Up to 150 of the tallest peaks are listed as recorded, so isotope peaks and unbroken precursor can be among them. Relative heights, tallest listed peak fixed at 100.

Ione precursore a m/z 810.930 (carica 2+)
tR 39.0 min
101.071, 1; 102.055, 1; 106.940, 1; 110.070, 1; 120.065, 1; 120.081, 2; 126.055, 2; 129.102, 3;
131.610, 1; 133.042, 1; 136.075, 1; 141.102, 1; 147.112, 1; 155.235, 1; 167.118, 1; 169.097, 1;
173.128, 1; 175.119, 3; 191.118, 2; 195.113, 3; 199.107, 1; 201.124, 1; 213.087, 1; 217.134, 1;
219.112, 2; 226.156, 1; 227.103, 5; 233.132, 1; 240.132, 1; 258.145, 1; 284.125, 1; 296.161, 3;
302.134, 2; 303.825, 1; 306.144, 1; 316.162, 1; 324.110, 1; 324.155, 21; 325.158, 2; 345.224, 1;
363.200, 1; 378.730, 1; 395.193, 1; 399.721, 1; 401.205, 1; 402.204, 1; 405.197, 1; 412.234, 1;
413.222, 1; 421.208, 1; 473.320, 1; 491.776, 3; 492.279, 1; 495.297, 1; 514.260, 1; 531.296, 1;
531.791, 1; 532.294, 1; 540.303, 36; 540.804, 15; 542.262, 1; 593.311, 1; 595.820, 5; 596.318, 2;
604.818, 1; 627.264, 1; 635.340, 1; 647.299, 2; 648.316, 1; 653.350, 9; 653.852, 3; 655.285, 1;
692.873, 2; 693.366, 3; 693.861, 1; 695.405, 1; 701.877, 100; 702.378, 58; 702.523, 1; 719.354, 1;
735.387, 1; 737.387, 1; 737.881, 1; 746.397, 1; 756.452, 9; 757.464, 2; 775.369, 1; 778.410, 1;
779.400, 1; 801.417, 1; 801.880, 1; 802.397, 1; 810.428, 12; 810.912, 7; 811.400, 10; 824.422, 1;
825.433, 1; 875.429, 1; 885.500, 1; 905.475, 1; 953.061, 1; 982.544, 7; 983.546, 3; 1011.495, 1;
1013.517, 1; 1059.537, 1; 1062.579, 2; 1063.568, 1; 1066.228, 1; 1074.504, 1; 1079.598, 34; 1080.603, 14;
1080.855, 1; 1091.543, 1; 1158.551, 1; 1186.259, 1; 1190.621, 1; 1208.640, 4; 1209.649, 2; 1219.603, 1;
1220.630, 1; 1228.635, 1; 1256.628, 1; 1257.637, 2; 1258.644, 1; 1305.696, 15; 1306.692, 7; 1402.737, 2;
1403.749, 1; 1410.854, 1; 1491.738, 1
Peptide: FAPPEPPEPWKGIR
Match probability: 99%
Modifications: none | Calculated monoisotopic mass: 1619.8460 Da | Matched intensity: 83% | Cleavages seen: 10 of 13 | Precursor neutral mass: 1619.845 Da | Residues the ladder does not order: F1-A2, P9-W10, G12-I13
Labelled peaks: E immonium at 102.055, F immonium at 120.081, internal AP-CO at 141.102, internal PP-CO at 167.118, internal AP at 169.097, y1 at 175.119, a2 at 191.118, internal PP at 195.113, internal PE-CO at 199.107, b2 at 219.112, internal PE at 227.103, internal PPE-H2O at 306.144, b3 at 316.162, internal PPE at 324.155, internal PPE isotope at 325.158, y3 at 345.224, internal APPE at 395.193, internal PWK at 412.234, b4 at 413.222, internal PPEP at 421.208, y4 at 473.320, y8 2+ at 491.776, y8 2+ isotope at 492.279, y9-H2O 2+ at 531.296, y9-NH3 2+ at 531.791, y9-NH3 2+ isotope at 532.294, y9 2+ at 540.303, y9 2+ isotope at 540.804, b5 at 542.262, y10-H2O 2+ at 595.820, y10-H2O 2+ isotope at 596.318, y10 2+ at 604.818, internal PPEPPE at 647.299, y11 2+ at 653.350, y11 2+ isotope at 653.852, y12-H2O 2+ at 692.873, y12-NH3 2+ at 693.366, y12 2+ at 701.877, y12 2+ isotope at 702.378, y6 at 756.452, y7 at 885.500, y8 at 982.544, y8 isotope at 983.546, y9-NH3 at 1062.579, y9 at 1079.598, y9 isotope at 1080.603, y10-H2O at 1190.621, y10 at 1208.640, y10 isotope at 1209.649, y11 at 1305.696, y11 isotope at 1306.692, y12 at 1402.737, y12 isotope at 1403.749

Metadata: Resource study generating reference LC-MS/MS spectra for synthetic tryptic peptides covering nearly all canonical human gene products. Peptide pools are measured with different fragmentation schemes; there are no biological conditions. Experimental condition: run type: standard. Spectra were acquired by HCD fragmentation. Sample: chemically synthesised peptides.